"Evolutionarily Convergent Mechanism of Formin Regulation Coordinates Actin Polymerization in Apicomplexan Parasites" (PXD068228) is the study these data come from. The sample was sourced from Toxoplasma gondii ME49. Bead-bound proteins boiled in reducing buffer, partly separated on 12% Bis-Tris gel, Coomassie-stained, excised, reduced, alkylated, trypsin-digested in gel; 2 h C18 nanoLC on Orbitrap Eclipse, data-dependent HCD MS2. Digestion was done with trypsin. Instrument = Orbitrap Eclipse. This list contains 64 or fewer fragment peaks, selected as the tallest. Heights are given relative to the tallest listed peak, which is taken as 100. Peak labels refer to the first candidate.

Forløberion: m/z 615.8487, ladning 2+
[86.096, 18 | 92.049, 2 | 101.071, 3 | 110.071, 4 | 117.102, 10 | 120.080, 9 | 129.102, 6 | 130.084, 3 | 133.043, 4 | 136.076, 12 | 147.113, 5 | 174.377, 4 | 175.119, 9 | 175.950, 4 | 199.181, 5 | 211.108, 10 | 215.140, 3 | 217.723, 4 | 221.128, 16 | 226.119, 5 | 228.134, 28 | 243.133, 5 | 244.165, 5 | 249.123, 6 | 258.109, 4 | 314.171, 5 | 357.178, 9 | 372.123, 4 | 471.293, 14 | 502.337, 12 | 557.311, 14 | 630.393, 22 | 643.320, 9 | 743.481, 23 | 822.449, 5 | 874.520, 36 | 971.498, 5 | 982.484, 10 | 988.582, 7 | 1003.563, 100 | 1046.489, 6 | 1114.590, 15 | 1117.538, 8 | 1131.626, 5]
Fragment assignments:
175.119 → y1
502.337 → y4
630.393 → y5
743.481 → y6
874.520 → y7
1003.563 → y8
1131.626 → y9
228.134 → b2
357.178 → b3
1114.590 → y9-NH3
557.311 → y9-H2O^2+
211.108 → b2-NH3
215.140 → internal TL
258.109 → internal QE
86.096 → L/I immonium
101.071 → Q immonium
Suggested sequence: VQEMLQTLLR (near certain, 99%)
Modified residues: none
Monoisotopic mass: 1229.6802 Da
Precursor mass error: +2.2 ppm
Cleavages seen: 7 of 9
Observed mass: 1229.683 Da
Order not fixed by the main ion series: T7-L9